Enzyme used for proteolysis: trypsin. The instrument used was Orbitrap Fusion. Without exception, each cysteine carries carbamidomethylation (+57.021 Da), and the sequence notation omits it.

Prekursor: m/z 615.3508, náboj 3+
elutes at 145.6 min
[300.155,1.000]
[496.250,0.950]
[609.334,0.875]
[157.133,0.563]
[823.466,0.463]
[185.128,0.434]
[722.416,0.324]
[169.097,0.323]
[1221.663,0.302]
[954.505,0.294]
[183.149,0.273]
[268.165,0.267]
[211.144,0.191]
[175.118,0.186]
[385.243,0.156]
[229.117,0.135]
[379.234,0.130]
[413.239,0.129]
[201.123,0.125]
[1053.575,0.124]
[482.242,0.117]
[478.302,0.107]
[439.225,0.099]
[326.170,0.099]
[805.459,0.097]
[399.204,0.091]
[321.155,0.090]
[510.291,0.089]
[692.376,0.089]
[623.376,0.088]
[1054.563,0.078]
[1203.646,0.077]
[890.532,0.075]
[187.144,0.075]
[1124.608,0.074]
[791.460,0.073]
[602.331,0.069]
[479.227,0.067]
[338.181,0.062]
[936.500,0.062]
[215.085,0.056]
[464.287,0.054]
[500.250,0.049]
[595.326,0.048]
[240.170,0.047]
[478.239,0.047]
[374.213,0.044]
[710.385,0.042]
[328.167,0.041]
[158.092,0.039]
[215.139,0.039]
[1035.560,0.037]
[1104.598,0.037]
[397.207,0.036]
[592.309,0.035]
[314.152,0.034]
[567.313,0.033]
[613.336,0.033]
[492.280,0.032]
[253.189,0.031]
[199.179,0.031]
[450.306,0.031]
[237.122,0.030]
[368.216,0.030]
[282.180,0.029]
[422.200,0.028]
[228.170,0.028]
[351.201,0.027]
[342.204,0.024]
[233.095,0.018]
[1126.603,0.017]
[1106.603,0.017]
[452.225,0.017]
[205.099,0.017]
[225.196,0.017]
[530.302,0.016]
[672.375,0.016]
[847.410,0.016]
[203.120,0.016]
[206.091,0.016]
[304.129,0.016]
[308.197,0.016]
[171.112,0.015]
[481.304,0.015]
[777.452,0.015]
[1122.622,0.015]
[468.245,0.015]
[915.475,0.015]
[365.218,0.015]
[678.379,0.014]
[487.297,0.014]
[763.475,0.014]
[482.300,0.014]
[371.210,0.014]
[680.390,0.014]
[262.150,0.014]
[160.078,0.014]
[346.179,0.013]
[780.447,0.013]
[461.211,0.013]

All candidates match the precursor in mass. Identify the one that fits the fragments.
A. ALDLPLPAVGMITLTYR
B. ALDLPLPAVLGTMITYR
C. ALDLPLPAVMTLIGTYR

(C)

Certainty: 99%
Explained peaks:
  157.13 a2
  158.09 y1-17
  169.10 internal PA
  171.11 internal AV
  175.12 y1
  183.15 internal LP-28
  185.13 b2
  187.14 internal TL-28
  201.12 internal LD-28
  205.10 internal MT-28
  211.14 internal LP
  215.09 internal MT-18
  215.14 internal TL
  229.12 internal LD
  233.10 internal MT
  268.17 internal PAV
  282.18 internal LPA
  300.16 b3
  308.20 internal PLP
  321.16 y2-17
  326.17 internal DLP
  328.17 internal MTL-18
  338.18 y2
  342.20 internal LDL
  346.18 internal MTL
  379.23 internal PLPA
  385.24 a4
  399.20 internal PAVM
  413.24 b4
  422.20 y3-17
  439.23 y3
  478.24 y4-18
  478.30 internal PLPAV
  479.23 y4-17
  492.28 b5-18
  496.25 y4
  500.25 internal PAVMT
  510.29 b5
  592.31 y5-17
  602.33 y11-18^2
  609.33 y5
  613.34 internal PAVMTL
  623.38 b6
  722.42 y6
  791.46 b8
  805.46 y7-18
  823.47 y7
  890.53 b9
  936.50 y8-18
  954.51 y8
  1035.56 y9-18
  1053.58 y9
  1106.60 y10-18
  1122.62 b11
  1124.61 y10
  1203.65 y11-18
  1221.66 y11